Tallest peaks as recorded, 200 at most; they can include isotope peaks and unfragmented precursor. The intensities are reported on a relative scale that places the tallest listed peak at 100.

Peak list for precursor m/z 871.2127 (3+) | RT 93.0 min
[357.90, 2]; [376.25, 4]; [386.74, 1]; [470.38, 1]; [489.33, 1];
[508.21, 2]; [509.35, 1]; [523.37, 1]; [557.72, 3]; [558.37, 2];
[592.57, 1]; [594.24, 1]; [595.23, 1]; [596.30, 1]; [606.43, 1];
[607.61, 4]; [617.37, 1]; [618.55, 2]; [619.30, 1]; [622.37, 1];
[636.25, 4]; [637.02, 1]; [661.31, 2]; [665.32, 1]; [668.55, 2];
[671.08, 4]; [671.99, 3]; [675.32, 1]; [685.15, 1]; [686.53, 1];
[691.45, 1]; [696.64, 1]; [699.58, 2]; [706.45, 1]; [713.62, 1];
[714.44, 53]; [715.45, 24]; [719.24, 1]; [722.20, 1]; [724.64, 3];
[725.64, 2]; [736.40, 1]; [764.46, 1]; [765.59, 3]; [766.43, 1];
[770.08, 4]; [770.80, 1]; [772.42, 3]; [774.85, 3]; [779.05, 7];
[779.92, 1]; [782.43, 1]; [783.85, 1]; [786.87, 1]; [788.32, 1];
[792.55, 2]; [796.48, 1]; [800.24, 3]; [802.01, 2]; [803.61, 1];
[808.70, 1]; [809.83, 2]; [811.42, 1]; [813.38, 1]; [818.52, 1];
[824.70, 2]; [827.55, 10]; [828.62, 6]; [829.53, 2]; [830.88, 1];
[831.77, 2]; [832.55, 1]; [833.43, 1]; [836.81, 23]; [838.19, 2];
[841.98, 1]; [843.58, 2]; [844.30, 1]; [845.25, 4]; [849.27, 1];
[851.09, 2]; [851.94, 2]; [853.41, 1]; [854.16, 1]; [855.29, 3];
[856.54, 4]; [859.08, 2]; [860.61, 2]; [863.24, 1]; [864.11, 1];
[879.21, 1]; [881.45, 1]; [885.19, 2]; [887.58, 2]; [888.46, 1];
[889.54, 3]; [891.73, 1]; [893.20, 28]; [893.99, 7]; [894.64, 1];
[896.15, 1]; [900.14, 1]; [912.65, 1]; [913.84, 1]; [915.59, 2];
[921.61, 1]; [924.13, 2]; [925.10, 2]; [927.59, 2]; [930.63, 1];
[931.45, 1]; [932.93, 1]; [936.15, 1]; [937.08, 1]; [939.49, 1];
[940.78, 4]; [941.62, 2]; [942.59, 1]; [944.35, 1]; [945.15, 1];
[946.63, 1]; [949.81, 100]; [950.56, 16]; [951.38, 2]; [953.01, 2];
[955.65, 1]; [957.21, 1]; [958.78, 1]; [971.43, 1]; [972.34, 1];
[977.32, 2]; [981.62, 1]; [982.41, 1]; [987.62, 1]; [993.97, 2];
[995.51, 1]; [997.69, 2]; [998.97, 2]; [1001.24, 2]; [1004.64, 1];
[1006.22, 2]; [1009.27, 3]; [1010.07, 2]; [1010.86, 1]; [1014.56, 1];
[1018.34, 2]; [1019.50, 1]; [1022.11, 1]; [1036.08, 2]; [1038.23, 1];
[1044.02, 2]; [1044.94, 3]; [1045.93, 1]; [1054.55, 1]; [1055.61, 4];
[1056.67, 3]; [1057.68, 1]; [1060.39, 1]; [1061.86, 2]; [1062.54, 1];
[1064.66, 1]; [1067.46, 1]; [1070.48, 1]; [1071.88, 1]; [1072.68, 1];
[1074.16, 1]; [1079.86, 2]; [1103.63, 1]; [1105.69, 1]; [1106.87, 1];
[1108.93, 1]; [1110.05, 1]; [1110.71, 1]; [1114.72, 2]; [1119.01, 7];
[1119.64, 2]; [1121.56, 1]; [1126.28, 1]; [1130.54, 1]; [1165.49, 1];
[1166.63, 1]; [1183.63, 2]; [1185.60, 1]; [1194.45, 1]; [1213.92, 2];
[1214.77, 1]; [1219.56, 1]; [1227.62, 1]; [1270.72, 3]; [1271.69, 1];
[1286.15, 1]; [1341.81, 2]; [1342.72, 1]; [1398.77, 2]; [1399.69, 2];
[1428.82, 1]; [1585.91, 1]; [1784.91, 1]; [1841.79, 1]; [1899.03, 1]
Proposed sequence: [+229.1629]-DK[+229.1629]VTLVVGASQDIIPQLK[+229.1629]
Estimated confidence: confident, 99%
Runners-up: none
Modified residues: a TMT 6/10/11-plex tag on the N-terminus, a TMT 6/10/11-plex tag on K2 and a TMT 6/10/11-plex tag on K18 | Monoisotopic mass: 2610.5929 Da | Precursor error: +9.0 ppm | Intensity explained: 49% | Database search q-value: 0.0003 | Protein's organism: Homo sapiens
Fragment matches: 949.81 is b(14)^2+; 714.44 is y(4); 893.20 is b(13)^2+; 715.45 is y(4) iso1; 836.81 is b(12)^2+; 827.55 is y(5); 779.05 is b(11)^2+; 828.62 is y(5) iso1; 1055.61 is y(7); 607.61 is b(7)^2+; 770.08 is b(11)-18^2+; 376.25 is y(1); 1056.67 is y(7) iso1; 357.90 is y(4)^2+; 997.69 is b(5)-18

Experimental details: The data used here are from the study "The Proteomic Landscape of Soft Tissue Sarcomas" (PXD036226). The sample under study is from Homo sapiens. The protein sample was treated with trypsin for digestion. Precursors were fragmented using CID; instrument: Orbitrap Fusion Lumos. Fragment tolerance: 0.5 m/z.